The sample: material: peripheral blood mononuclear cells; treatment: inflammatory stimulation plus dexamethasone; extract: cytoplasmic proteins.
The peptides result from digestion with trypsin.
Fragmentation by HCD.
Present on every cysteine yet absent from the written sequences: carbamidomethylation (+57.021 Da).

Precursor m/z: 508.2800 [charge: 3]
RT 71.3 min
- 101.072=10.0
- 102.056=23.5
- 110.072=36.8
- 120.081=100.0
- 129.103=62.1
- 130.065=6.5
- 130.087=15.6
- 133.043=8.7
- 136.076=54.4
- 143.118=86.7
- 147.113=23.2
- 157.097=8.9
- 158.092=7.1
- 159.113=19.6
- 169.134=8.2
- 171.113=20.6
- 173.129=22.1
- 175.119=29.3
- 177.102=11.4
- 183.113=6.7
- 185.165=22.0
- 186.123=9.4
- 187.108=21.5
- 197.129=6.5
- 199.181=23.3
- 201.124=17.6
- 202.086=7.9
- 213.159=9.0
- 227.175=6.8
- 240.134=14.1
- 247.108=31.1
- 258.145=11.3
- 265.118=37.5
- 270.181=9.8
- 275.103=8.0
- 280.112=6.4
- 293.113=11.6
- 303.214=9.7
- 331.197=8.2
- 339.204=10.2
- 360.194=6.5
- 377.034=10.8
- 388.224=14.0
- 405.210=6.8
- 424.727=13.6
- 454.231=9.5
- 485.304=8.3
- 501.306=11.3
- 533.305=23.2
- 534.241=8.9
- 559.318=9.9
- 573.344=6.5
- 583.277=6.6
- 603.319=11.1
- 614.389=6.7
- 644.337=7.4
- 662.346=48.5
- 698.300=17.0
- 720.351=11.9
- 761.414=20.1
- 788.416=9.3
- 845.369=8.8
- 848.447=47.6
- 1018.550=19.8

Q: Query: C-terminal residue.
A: Lysine, K.

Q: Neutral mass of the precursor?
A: With 1.00728 as the proton mass, (m/z − 1.00728) × 3 = 1521.818 Da.

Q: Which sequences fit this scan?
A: EYIVGLSVETERK (confidence 90%)

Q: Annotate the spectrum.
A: 102.056 a(1), 129.103 y(1)-H2O, 130.087 y(1)-NH3, 136.076 immonium Y, 147.113 y(1), 240.134 GLS-H2O internal, 258.145 GLS internal, 265.118 a(2), 270.181 IVG internal, 275.103 b(2)-H2O, 293.113 b(2), 303.214 y(2), 424.727 y(7)^2, 533.305 y(4), 559.318 y(10)^2, 644.337 y(5)-H2O, 662.346 y(5), 761.414 y(6), 848.447 y(7), 1018.550 y(9)

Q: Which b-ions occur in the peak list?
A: b2.

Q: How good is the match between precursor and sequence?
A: The calculated value is m/z 508.2752, and the resulting error is +9.4 ppm.